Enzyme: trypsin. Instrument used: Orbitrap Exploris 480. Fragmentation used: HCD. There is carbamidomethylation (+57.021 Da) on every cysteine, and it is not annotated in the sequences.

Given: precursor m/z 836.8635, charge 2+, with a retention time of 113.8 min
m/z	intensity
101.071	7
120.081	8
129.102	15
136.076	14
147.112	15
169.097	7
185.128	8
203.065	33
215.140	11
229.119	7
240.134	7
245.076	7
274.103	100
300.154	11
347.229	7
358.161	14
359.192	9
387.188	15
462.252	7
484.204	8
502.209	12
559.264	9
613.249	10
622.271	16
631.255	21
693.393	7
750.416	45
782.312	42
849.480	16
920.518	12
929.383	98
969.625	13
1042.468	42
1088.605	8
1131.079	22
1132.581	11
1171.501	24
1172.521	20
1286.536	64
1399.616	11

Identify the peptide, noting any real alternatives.
SDALDEIFCCDSLK 99%

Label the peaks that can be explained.
- 147.112: y1
- 347.229: y3
- 462.252: y4
- 782.312: y6
- 929.383: y7
- 1042.468: y8
- 1171.501: y9
- 1286.536: y10
- 1399.616: y11
- 203.065: b2
- 274.103: b3
- 387.188: b4
- 502.209: b5
- 631.255: b6
- 129.102: y1-H2O
- 484.204: b5-H2O
- 613.249: b6-H2O
- 359.192: a4
- 185.128: internal AL
- 229.119: internal LD
- 245.076: internal DE
- 300.154: internal DAL
- 358.161: internal LDE
- 120.081: immonium F

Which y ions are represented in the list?
y1, y3, y4, y6, y7, y8, y9, y10 and y11.

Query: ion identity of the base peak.
The peak at m/z 274.103 is b3: the first 3 residues (SDA), charge 1+.

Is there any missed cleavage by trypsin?
There are none.

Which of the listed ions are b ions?
b2, b3, b4, b5 and b6.